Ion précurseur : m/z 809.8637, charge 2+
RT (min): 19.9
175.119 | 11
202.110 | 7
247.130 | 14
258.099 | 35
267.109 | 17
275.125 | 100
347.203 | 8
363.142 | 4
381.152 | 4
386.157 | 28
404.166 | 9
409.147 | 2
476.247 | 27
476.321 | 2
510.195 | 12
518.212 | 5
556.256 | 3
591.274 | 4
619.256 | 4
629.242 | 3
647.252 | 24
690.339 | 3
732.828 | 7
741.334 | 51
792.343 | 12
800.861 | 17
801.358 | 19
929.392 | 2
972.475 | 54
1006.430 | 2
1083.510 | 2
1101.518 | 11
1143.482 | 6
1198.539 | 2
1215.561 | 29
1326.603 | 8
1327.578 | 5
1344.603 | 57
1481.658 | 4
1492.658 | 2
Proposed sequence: HHENEPANVDEATR
How sure: 99%
Modifications: none | Calculated mass: 1617.7132 Da | Precursor error: -0.2 ppm | Intensity explained: 89% | From protein: Ribosomal biogenesis factor (Rbis, Q0VG62) | Neutral mass: 1617.713 Da
Fragment annotation:
mz,ion
175.119,y1+
347.203,y3+
476.247,y4+
591.274,y5+
690.339,y6+
972.475,y9+
1101.518,y10+
1215.561,y11+
1344.603,y12+
1481.658,y13+
741.334,y13++
275.125,b2+
404.166,b3+
518.212,b4+
647.252,b5+
929.392,b8+
1143.482,b10+
1083.510,y10-H2O+
1198.539,y11-NH3+
1326.603,y12-H2O+
1327.578,y12-NH3+
732.828,y13-NH3++
386.157,b3-H2O+
629.242,b5-H2O+
247.130,a2+
619.256,a5+
800.861,p-H2O++
801.358,p-NH3++
267.109,int(HE)
363.142,int(HEN-H2O)
381.152,int(HEN)
510.195,int(HENE)

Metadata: Origin (species): Mus musculus. Conditions of this sample: material: nuclear extract; extract: GFP-trap immunoprecipitate. Enzyme: trypsin. Acquisition details: instrument Q Exactive HF-X, fragmentation HCD.